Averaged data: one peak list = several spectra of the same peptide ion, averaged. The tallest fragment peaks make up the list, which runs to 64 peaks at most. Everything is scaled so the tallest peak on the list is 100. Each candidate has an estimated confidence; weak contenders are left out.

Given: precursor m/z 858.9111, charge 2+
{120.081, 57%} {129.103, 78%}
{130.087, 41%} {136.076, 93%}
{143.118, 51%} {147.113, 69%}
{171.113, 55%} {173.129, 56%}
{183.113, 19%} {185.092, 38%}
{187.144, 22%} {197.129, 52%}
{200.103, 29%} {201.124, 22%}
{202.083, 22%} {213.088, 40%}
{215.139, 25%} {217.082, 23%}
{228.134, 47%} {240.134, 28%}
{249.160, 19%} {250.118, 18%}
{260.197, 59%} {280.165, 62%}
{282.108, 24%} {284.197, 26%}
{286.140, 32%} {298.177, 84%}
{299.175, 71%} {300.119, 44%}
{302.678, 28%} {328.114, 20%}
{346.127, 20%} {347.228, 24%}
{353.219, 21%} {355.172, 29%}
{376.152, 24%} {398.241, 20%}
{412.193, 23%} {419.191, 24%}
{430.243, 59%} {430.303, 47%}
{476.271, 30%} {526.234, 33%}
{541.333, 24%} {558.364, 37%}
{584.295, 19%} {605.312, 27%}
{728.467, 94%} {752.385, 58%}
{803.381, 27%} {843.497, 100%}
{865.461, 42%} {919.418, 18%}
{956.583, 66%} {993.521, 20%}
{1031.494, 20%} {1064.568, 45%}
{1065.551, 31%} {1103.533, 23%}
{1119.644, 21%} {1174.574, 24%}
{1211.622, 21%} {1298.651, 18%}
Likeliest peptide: M(+57.02)TESFAQLFEESLK - 65% or (+57.02)-MTESFAQLFEESLK - 15% or MTE(+57.02)SFAQLFEESLK - 15%
From protein: Small ribosomal subunit protein bS1 (rpsA, P0AG67)
Ions assigned (best match): immonium F (120.081), y1-H2O (129.103), y1-NH3 (130.087), y1 (147.113), y2 (260.197), EES-H2O internal (328.114), EES internal (346.127), y3 (347.228), y4 (476.271), y5 (605.312), y6 (752.385), y7 (865.461), y8 (993.521), y9 (1064.568), y10 (1211.622), y11 (1298.651)

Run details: The analysed material came from Escherichia coli. Peptides were fragmented with HCD.